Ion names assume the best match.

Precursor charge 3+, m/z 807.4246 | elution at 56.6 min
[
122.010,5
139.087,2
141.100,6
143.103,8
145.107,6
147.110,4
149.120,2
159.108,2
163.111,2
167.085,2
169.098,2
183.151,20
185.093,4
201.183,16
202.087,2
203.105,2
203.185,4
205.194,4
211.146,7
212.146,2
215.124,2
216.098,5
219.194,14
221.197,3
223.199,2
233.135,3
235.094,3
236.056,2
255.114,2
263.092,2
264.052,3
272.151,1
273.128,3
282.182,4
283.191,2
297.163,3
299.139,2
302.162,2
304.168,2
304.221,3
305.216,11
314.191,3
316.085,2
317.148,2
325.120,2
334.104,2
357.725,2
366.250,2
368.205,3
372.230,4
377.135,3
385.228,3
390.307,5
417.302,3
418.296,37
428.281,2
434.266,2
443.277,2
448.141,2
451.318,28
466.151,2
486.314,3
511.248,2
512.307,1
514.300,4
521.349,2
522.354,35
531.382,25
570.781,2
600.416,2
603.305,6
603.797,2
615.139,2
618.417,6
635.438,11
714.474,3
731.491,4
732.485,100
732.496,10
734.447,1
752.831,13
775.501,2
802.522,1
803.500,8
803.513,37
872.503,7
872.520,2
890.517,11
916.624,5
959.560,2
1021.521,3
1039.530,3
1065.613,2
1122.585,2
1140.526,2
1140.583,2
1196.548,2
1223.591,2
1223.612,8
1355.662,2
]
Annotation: 451.318 [y1] | 522.354 [y2] | 635.438 [y3] | 732.496 [y4] | 803.513 [y5] | 916.624 [y6] | 1065.613 [y7] | 418.296 [b1] | 531.382 [b2] | 618.417 [b3] | 803.500 [b5] | 890.517 [b6] | 1039.530 [b7] | 1140.583 [b8] | 1355.662 [b10] | 872.520 [b6-18] | 1021.521 [b7-18] | 1223.612 [b9-18] | 390.307 [a1] | 775.501 [a5] | 282.182 [int. LAP] | 299.139 [int. TTN-18] | 317.148 [int. TTN] | 377.135 [int. NC(+45.99)L] | 305.216 [cleaved tag]
Sequence: (+304.21)-IISNASC(+45.99)TTNC(+45.99)LAPLAK(+304.21)
Posterior probability: 0.99
Chemical formula: C88[13C]14H178N26[15N]2O30S4
Matched intensity: 42%
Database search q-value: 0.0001
Protein: Glyceraldehyde-3-phosphate dehydrogenase (GAPDH, P04406)
Residues: 146-162

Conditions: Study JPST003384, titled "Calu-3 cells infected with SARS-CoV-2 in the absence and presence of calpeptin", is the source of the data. The biological material was derived from Homo sapiens. Recorded for this sample: strain: Calu-3; material: cells. Proteins were subjected to digestion with trypsin. The instrument was TripleTOF 5600.